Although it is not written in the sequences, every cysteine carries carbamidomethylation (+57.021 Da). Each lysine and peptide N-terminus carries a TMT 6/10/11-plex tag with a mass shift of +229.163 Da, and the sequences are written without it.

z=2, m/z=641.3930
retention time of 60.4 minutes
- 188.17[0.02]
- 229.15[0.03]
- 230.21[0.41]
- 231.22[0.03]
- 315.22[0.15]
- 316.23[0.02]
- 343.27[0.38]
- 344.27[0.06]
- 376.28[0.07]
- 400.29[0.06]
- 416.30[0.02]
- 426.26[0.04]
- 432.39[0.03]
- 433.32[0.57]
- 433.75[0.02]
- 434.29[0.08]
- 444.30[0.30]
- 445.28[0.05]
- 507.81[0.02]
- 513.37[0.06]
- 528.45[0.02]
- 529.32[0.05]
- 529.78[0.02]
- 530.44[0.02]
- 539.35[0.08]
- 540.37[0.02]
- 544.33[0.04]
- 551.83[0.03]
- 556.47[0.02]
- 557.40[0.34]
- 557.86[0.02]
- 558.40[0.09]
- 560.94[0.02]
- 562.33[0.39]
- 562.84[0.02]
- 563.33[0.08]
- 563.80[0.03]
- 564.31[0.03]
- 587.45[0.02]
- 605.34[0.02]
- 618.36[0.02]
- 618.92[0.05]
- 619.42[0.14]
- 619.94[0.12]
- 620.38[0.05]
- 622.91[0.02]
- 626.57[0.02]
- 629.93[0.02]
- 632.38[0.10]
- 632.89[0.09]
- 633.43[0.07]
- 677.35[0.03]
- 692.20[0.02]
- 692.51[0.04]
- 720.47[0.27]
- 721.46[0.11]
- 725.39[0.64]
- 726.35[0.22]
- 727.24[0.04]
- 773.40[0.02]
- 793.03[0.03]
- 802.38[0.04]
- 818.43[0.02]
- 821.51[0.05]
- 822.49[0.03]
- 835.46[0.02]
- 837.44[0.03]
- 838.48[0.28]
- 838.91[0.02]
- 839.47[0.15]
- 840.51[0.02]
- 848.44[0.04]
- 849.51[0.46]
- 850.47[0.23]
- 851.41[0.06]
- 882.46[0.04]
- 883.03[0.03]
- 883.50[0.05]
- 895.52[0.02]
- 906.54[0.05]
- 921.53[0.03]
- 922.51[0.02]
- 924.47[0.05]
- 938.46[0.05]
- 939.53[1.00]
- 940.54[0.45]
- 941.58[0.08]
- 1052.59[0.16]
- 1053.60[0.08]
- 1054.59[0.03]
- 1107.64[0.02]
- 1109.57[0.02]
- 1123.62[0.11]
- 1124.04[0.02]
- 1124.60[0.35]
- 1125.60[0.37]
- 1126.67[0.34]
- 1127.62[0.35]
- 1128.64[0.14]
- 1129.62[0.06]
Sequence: LTIYEGK (0.90); or ITLYEGK (0.05)
The sequence fits with Ile and with Leu.
Error: -2.4 ppm; Intensity explained: 56%; Cleavages seen: 6 of 6; Order taken from the database: none
Annotation (top candidate):
y6+ 939.53
y4+ 725.39
y2+ 433.32
b5+ 849.51
y6+ isotope 940.54
y3+ 562.33
b1+ 343.27
b3+ 557.40
b2+ 444.30
y5+ 838.48
b4+ 720.47
b5+ isotope 850.47
y4+ isotope 726.35
a1+ 315.22
b4+ isotope 721.46
parent-H2O++ 632.38
b3-H2O+ 539.35
y1+ 376.28
b6+ 906.54
a3+ 529.32
b2+ isotope 445.28
b2-H2O+ 426.26
y3-H2O+ 544.33
a4+ 692.51
y6-H2O+ 921.53
b3-H2O+ isotope 540.37

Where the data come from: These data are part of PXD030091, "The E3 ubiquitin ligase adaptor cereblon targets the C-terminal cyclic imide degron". Species in the dataset: Homo sapiens and Bos taurus. The sample: material: eye lens; extract: tryptic peptides, high-pH reversed-phase fraction; fraction: 4. The protein sample was treated with trypsin for digestion. The mass spectrometer used was Orbitrap Fusion Lumos, with CID as the fragmentation method. Fragment masses are of low resolution, good to about 0.5 m/z.